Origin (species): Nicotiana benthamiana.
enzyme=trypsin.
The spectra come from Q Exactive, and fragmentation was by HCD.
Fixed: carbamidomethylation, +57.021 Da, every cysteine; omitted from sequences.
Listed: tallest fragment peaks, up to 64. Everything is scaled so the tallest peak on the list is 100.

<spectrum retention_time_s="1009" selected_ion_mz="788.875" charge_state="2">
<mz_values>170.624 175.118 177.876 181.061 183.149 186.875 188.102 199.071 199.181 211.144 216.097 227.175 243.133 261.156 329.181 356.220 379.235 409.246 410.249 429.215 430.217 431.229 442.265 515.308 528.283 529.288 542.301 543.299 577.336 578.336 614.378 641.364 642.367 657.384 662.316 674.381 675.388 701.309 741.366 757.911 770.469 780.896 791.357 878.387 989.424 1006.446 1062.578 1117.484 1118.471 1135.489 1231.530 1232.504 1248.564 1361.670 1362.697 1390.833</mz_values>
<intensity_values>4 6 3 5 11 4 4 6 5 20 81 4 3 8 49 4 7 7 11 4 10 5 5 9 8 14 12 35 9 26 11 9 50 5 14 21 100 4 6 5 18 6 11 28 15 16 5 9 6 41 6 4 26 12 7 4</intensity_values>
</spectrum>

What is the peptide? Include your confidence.
SQLLEQSEGNTENK (confidence 0.99)

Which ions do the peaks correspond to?
b_2 (216.097), b_3 (329.181), y_10 (1135.489), y_8 (878.387), y_11 (1248.564), y_9 (1006.446), y_9-17 (989.424), y_6 (662.316), y_12 (1361.670), y_7 (791.357), y_10-18 (1117.484), y_2 (261.156), y_10-17 (1118.471), y_11-17 (1231.530), b_2-17 (199.071), b_4 (442.265), internal LL-28 (199.181), a_2 (188.102), internal LL (227.175), internal LLE (356.220), internal LE (243.133)

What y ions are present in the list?
y2, y6, y7, y8, y9, y10, y11 and y12.

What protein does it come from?
Uncharacterized protein LOC104229068 isoform X1 (LOC104229068, A0A1U7WRL4, Nicotiana sylvestris), residues 430 to 443; the same sequence is also encoded elsewhere (other genes: 1).

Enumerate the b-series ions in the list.
b2, b3 and b4.

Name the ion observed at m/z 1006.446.
m/z 1006.446 = y_9; the last 9 residues (QSEGNTENK), charge 1+.